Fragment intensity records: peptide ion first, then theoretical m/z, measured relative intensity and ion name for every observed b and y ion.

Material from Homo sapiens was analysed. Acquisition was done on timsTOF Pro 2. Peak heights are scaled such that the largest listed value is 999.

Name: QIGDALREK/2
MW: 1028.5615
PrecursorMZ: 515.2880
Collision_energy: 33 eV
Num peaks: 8
432.257 146 y3
545.341 249 y4
598.320 170 b6
616.378 249 y5
731.405 143 y6
788.426 999 y7
883.463 80 b8
901.510 313 y8

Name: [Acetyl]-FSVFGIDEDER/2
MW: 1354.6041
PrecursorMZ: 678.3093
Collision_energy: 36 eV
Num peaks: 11
277.118 560 b2
304.162 999 y2
419.188 500 y3
523.255 666 b4
548.231 386 y4
580.277 379 b5
693.361 681 b6
776.342 818 y6
808.388 462 b7
980.432 159 y8
1079.500 439 y9

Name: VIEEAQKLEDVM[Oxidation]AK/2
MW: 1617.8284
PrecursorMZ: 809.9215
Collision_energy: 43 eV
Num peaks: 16
342.202 606 b3
365.185 829 y3
464.254 563 y4
471.245 563 b4
579.281 999 y5
670.341 383 b6
708.323 393 y6
821.407 393 y7
911.520 340 b8
949.502 489 y8
1077.561 712 y9
1155.589 436 b10
1254.658 383 b11
1277.641 96 y11
1406.683 319 y12
1472.730 638 b13

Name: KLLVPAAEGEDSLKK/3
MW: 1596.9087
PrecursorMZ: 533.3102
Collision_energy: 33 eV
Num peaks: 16
355.270 213 b3
454.339 490 b4
475.324 223 y4
551.392 318 b5
572.796 999 y11^2+
590.351 300 y5
622.330 322 y12^2+
622.429 300 b6
693.466 844 b7
719.393 213 y6
776.415 359 y7
822.508 295 b8
905.457 272 y8
976.495 368 y9
1047.532 109 y10
1144.584 145 y11

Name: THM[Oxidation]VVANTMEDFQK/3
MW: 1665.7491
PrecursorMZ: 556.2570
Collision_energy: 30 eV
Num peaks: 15
239.114 999 b2
275.171 699 y2
386.149 451 b3
422.240 518 y3
485.218 646 b4
537.267 466 y4
584.286 939 b5
655.323 308 b6
666.309 706 y5
696.800 466 b12^2+
769.366 308 b7
797.350 503 y6
870.414 218 b8
898.398 496 y7
1245.524 428 b11

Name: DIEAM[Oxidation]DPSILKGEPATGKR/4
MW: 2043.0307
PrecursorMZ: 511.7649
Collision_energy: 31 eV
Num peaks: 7
461.283 636 y4
628.870 663 y12^2+
629.373 999 y6
677.396 554 y13^2+
734.910 581 y14^2+
815.437 363 y8
943.532 836 y9

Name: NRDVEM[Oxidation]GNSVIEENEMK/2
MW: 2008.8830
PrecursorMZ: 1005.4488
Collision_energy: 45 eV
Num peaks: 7
386.178 700 b3
485.247 714 b4
521.239 791 y4
614.289 999 b5
761.325 947 b6
932.389 986 b8
1078.509 921 y9

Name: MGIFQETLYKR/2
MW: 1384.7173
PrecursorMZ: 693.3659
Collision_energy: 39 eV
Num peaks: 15
302.153 512 b3
303.214 679 y2
449.222 536 b4
466.277 919 y3
577.280 471 b5
579.361 431 y4
680.409 280 y5
706.323 368 b6
807.371 567 b7
809.452 695 y6
920.455 96 b8
937.510 999 y7
1084.579 631 y8
1197.663 384 y9
1254.684 823 y10

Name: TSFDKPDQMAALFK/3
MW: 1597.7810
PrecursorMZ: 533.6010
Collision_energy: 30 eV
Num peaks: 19
294.181 340 y2
396.182 832 b7^2+
407.265 427 y3
478.302 302 y4
510.763 642 y9^2+
549.340 589 y5
574.810 427 y10^2+
579.277 491 b5
632.324 999 y11^2+
680.380 335 y6
705.858 373 y12^2+
749.374 616 y13^2+
791.357 151 b7
808.439 140 y7
919.416 383 b8
923.466 405 y8
1020.518 540 y9
1050.456 49 b9
1263.640 65 y11

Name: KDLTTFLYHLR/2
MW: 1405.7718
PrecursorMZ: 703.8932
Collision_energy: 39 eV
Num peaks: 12
357.213 641 b3
425.262 782 y3
588.325 599 y4
701.409 999 y5
706.377 807 b6
819.461 166 b7
848.478 483 y6
949.525 375 y7
1050.573 541 y8
1119.583 400 b9
1163.657 308 y9
1278.684 450 y10

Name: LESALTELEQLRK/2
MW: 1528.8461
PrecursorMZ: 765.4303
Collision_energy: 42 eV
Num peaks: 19
243.134 712 b2
303.214 697 y2
330.166 826 b3
401.203 546 b4
416.298 834 y3
514.287 367 b5
544.357 999 y4
615.335 539 b6
673.399 474 y5
744.377 668 b7
786.483 877 y6
857.461 446 b8
915.526 733 y7
1016.573 891 y8
1129.658 331 y9
1200.695 374 y10
1227.647 453 b11
1287.727 532 y11
1416.769 216 y12